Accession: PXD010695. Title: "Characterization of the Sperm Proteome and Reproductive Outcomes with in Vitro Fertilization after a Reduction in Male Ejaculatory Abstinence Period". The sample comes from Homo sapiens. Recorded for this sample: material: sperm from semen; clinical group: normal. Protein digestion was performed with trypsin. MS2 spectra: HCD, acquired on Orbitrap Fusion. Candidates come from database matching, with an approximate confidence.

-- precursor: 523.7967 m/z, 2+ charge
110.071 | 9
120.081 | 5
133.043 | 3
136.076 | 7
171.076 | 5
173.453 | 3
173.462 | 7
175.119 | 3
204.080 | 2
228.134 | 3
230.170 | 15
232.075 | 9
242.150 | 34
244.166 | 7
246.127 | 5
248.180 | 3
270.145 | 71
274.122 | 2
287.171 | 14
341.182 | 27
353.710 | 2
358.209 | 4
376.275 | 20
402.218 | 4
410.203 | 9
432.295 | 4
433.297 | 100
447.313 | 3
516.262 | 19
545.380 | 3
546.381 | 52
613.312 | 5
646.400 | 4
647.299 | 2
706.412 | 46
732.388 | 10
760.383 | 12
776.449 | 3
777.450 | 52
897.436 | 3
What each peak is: y(1)+ +K[+229.1629] 376.275, y(2)+ +G 433.297, y(3)+ +L 546.381, y(4)+ +C[+57.0215] 706.412, y(4)++ 353.710, y(5)+ +A 777.450, b(2)+ +[+42.0106]-AG 171.076, b(3)+ +V 270.145, b(4)+ +A 341.182, a(3)+ 242.150, int. AC[+57.0215]-CO 204.080, int. GVA 228.134, int. AC[+57.0215] 232.075, int. C[+57.0215]L-CO 246.127, int. C[+57.0215]L 274.122, imm(C(cam)) 133.043, cleaved tag 230.170
Proposed peptides:
  [+42.0106]-AGVAC[+57.0215]LGK[+229.1629] | 0.99
Modifications: acetylation on the N-terminus, carbamidomethylation on C5 and a TMT 6/10/11-plex tag on K8
Error: -0.4 ppm
Protein's organism: Homo sapiens
Measured neutral mass: 1045.579 Da
Order not fixed by the main ion series: A1-G2